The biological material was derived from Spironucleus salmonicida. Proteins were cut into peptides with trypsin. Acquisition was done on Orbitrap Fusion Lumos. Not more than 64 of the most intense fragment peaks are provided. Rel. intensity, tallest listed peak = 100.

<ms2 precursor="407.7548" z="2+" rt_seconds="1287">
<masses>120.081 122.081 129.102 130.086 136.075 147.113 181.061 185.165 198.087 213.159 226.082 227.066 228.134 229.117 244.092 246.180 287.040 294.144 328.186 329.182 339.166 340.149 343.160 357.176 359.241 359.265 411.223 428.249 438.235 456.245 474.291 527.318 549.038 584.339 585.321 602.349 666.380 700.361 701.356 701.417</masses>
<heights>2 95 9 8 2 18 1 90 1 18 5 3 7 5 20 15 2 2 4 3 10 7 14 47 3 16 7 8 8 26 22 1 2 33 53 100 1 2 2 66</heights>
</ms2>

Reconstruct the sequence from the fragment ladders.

The precursor is at m/z 407.7548, its charge is 2+, and its neutral mass is 813.495 Da.

y ladder, starting at 19.018 for water plus a proton, read from the C-terminus:
y1 147.113: +128.095 = K
y2 246.180: +99.067 = V
y3 359.265: +113.085 = L/I
y4 474.291: +115.026 = D
y5 602.349: +128.058 = Q
y6 701.417: +99.068 = V
From the last y ion up to MH+: 113.09 = L/I

For the b series, read from the N-terminus and start from a proton (1.007):
b2 213.159: +212.152 = a gap that fits L/I + V (order open)
b4 456.245: +243.086 = a gap that fits D + Q, or E + N, or G + W (order open)
Gap between the last b ion and the whole peptide (MH+, less water): 340.25 = a gap of unknown composition

Record: peptide LVQDLVK, matched; mass 813.496 Da, calculated. The masses do not tell L from I, so that choice is not read from the ladders.

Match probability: 99%
Fragment annotation: y5+ 602.349 | a2+ 185.165 | y6+ 701.417 | y5-NH3+ 585.321 | QDL internal 357.176 | y5-H2O+ 584.339 | b4+ 456.245 | y4+ 474.291 | QD internal 244.092 | b2+ 213.159 | y1+ 147.113 | y3+ 359.265 | y2+ 246.180 | VQD internal 343.160 | y1-H2O+ 129.102 | b4-H2O+ 438.235 | a4+ 428.249 | y1-NH3+ 130.086 | VQ internal 228.134 | DL internal 229.117 | DLV internal 328.186